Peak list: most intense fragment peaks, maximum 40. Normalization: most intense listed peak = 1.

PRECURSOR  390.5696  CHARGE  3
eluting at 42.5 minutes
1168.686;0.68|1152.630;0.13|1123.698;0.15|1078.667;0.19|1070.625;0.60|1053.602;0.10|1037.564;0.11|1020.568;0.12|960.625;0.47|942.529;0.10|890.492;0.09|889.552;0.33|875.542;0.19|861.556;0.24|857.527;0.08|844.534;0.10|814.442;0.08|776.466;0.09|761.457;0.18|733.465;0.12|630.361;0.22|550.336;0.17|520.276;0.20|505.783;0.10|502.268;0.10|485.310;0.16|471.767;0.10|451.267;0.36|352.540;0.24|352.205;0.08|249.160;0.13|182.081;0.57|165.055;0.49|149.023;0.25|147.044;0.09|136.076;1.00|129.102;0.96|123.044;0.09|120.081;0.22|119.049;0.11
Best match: VKKIDKYLY - 99%
Mods: none
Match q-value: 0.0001
Organism: Homo sapiens
Peaks accounted for: 136.076 Imm-Y, 182.081 y1, 471.767 y7 2+, 485.310 int KKID, 520.276 int IDKY, 814.442 y6, 857.527 b7-H2O, 875.542 b7, 942.529 y7, 1053.602 y8-NH3, 1070.625 y8

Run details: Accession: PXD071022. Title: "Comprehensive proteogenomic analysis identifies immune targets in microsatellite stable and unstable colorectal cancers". Sample source (organism): Homo sapiens. Sample conditions: material: primary tumor tissue (colon); clinical group: colorectal adenocarcinoma; extract: HLA class I peptides (W6/32 immunoprecipitation). The samples were not digested with a protease. For these measurements the instrument was Orbitrap Ascend.